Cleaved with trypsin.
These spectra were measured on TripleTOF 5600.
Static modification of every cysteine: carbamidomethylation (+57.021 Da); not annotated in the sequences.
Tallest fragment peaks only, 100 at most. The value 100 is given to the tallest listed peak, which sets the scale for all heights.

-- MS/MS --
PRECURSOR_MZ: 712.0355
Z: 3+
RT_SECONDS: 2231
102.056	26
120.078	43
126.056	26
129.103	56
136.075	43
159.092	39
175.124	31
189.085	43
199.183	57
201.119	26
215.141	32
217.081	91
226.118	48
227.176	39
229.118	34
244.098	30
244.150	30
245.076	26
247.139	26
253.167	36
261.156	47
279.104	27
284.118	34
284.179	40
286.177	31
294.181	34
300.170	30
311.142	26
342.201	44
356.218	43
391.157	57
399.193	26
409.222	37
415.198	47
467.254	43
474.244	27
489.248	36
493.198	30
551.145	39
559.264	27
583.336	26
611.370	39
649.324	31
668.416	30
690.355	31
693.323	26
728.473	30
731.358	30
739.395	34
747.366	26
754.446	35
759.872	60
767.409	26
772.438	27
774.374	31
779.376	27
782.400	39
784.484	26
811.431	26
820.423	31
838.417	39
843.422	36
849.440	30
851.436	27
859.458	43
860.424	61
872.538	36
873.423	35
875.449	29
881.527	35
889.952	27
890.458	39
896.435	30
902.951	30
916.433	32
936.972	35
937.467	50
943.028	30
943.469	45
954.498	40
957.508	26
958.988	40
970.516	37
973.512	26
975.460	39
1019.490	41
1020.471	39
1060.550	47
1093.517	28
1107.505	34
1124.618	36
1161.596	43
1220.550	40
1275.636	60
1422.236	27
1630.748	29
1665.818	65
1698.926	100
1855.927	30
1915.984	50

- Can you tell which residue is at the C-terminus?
  Arginine, i.e. R.

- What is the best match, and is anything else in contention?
  LIELFGWNTSIYNHATVR
Conf.: 99%
Could also be: none found

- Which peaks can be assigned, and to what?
  1665.818: y14, 860.424: y7, 759.872: y13++, 1275.636: y11, 199.183: a2, 1060.550: y9, 1161.596: b10, 859.458: b7, 120.078: immonium F, 136.075: immonium Y, 356.218: b3, 227.176: b2, 159.092: immonium W, 890.458: y15++ iso1, 843.422: y7-NH3, 731.358: y12++, 889.952: y15++, 973.512: b8, 102.056: immonium E, 583.336: y5

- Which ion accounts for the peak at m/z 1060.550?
  m/z: 1060.550 | Ion: y9 | Description: the last 9 residues (SIYNHATVR), charge 1+